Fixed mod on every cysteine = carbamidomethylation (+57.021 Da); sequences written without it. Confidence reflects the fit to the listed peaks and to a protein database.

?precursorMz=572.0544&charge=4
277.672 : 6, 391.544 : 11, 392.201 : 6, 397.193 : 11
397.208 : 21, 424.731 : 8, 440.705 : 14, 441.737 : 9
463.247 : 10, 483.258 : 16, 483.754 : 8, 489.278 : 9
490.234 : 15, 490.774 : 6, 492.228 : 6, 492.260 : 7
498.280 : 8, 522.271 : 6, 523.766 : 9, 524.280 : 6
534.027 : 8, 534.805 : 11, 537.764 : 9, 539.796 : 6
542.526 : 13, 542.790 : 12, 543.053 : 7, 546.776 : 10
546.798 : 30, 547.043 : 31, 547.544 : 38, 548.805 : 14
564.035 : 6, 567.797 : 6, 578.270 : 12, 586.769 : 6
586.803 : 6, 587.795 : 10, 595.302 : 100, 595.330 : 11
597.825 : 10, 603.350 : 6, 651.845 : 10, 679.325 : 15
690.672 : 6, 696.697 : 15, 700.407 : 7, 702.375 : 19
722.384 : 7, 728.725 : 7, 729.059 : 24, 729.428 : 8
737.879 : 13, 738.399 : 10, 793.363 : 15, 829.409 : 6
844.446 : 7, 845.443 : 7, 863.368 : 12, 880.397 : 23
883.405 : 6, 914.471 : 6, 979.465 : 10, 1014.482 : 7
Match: TPDKLQQATLPIVSNTDCRK
Assignment confidence: high
Modifications: only the fixed ones; Elemental formula: C96H165N29O33S; Monoisotopic mass: 2284.1845 Da; Precursor mass error: +1.7 ppm; Backbone bonds with an ion: 12 of 19; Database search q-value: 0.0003; Observed mass: 2284.188 Da
Interpreted peaks:
277.672 : 6 [?], 391.544 : 11 [?], 392.201 : 6 [?], 397.193 : 11 [?]
397.208 : 21 [y10³⁺], 424.731 : 8 [?], 440.705 : 14 [y7²⁺], 441.737 : 9 [b8²⁺]
463.247 : 10 [y3], 483.258 : 16 [b9-H2O²⁺], 483.754 : 8 [b9-NH3²⁺], 489.278 : 9 [?]
490.234 : 15 [y8²⁺], 490.774 : 6 [?], 492.228 : 6 [?], 492.260 : 7 [b9²⁺]
498.280 : 8 [?], 522.271 : 6 [?], 523.766 : 9 [?], 524.280 : 6 [?]
534.027 : 8 [?], 534.805 : 11 [?], 537.764 : 9 [y9-H2O²⁺], 539.796 : 6 [b10-H2O²⁺]
542.526 : 13 [?], 542.790 : 12 [?], 543.053 : 7 [?], 546.776 : 10 [y9²⁺]
546.798 : 30 [?], 547.043 : 31 [?], 547.544 : 38 [?], 548.805 : 14 [b10²⁺]
564.035 : 6 [?], 567.797 : 6 [p-NH3⁴⁺], 578.270 : 12 [y4], 586.769 : 6 [?]
586.803 : 6 [?], 587.795 : 10 [?], 595.302 : 100 [y10²⁺], 595.330 : 11 [?]
597.825 : 10 [?], 603.350 : 6 [?], 651.845 : 10 [y11²⁺], 679.325 : 15 [y5]
690.672 : 6 [?], 696.697 : 15 [?], 700.407 : 7 [?], 702.375 : 19 [y12²⁺]
722.384 : 7 [?], 728.725 : 7 [y19³⁺], 729.059 : 24 [?], 729.428 : 8 [?]
737.879 : 13 [y13²⁺], 738.399 : 10 [b14-NH3²⁺], 793.363 : 15 [y6], 829.409 : 6 [?]
844.446 : 7 [?], 845.443 : 7 [?], 863.368 : 12 [y7-NH3], 880.397 : 23 [y7]
883.405 : 6 [?], 914.471 : 6 [?], 979.465 : 10 [y8], 1014.482 : 7 [?]

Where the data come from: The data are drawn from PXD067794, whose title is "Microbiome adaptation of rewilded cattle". Material from Bos taurus was analysed. Conditions of this sample: material: feces; setting: rewilded free-ranging herd, forest and coastal foraging; extract: microbial cell protein, in-gel tryptic digest. The peptides result from digestion with trypsin. Source instrument: timsTOF Pro.